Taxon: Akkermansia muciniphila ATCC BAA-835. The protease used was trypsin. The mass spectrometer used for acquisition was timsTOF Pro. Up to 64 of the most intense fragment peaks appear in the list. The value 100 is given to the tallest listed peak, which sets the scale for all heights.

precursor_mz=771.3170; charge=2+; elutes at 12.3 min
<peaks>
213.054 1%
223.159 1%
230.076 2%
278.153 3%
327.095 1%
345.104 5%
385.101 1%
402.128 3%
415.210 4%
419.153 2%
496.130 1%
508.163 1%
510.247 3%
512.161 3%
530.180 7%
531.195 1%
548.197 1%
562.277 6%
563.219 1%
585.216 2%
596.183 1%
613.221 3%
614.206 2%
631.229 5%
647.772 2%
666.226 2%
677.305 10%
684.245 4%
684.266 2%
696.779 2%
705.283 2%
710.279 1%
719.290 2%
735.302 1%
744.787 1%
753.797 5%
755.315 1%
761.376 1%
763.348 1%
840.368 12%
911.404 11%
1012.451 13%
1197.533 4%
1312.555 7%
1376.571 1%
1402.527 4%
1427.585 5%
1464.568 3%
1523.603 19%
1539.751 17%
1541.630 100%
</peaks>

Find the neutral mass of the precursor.
Using (m/z − 1.00728) × 2, the mass is 1540.619 Da.

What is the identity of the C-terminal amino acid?
Lysine, symbol K.

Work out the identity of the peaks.
mz,ion
278.153,y2 +MK
415.210,y3 +H
562.277,y4 +F
677.305,y5 +D
840.368,y6 +Y
911.404,y7 +A
1012.451,y8 +T
1197.533,y10 +GQ
1312.555,y11 +D
1427.585,y12 +D
230.076,b2 +ND
345.104,b3 +D
402.128,b4 +G
530.180,b5 +Q
631.229,b6 +T
647.772,y11-H2O++
705.283,y12-H2O++
327.095,b3-H2O
385.101,b4-NH3
613.221,b6-H2O
614.206,b6-NH3
1541.630,prec
563.219,int YDFH

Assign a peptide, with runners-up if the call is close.
NDDGQTAYDFHMK (high)

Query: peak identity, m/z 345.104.
The signal at m/z 345.104 corresponds to b3, namely the first 3 residues (NDD), charge 1+.

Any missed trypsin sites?
No missed cleavages.

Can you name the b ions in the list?
b2, b3, b4, b5 and b6.

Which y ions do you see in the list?
y2, y3, y4, y5, y6, y7, y8, y10, y11 and y12.